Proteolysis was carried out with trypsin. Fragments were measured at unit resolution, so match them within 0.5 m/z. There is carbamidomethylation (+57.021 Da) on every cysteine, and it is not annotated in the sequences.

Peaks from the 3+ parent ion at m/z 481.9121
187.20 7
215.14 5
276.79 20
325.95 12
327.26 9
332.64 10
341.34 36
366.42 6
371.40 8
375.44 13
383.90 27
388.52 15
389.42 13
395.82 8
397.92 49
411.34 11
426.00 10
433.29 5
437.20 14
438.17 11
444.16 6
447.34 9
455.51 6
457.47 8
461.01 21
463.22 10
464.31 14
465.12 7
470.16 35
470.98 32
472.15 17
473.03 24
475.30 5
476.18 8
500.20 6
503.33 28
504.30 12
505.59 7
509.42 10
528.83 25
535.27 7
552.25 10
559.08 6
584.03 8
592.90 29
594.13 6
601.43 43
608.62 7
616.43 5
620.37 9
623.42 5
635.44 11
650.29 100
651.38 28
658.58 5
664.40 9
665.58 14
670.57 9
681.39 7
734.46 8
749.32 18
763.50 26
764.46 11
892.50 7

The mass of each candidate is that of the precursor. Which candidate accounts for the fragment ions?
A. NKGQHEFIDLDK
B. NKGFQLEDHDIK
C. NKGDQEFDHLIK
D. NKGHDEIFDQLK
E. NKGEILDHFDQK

Chosen: D (NKGHDEIFDQLK).

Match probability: 99%
Fragment annotation:
- y5, 650.29
- b7^2, 397.92
- y10^2, 601.43
- b6^2, 341.34
- y5 iso1, 651.38
- y4, 503.33
- y6, 763.50
- b9^2, 528.83
- b5^2, 276.79
- b4, 437.20
- y11^2, 665.58
- y5^2, 325.95
- y6 iso1, 764.46
- b5, 552.25
- b10-H2O^2, 584.03
- precursor-H2O^3, 476.18
- b6, 681.39
- y7, 892.50
- b5-NH3, 535.27
- y11^3, 444.16
- a2, 215.14